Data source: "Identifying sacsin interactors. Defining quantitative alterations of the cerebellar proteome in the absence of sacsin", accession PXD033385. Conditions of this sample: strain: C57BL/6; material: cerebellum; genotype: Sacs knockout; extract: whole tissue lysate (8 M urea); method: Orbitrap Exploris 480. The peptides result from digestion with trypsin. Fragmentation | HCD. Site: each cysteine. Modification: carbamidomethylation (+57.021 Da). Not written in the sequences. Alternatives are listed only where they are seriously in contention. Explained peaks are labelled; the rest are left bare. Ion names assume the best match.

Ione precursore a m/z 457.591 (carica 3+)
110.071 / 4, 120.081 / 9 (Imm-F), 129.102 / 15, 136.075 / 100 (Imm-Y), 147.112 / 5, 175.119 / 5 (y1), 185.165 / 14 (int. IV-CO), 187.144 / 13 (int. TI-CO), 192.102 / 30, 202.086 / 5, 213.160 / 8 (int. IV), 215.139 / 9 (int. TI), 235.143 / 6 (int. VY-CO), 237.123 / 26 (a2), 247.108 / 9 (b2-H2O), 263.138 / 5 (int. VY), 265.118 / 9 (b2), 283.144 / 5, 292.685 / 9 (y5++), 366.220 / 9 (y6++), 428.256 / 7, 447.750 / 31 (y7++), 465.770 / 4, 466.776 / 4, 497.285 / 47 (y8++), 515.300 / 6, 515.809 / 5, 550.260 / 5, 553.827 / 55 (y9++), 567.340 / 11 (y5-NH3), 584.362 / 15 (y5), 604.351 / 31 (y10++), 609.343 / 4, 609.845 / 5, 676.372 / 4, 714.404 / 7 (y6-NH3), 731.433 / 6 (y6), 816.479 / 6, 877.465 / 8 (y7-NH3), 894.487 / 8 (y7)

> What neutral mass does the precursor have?
(m/z − 1.00728) × 3 = 1369.751 Da.

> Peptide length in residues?
A total of 11 residues.

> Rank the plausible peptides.
YTIVYFPVRGR (99%)

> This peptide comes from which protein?
Glutathione S-transferase P 1 (Gstp1, P19157, Mus musculus), residues 4 to 14.

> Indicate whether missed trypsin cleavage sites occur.
Total missed: 1 (after R9).

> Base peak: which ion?
m/z 136.075 is identified as Imm-Y, representing the immonium ion of tyrosine.

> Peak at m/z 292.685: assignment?
The annotation at m/z 292.685 is y5++, which stands for the last 5 residues (PVRGR), charge 2+.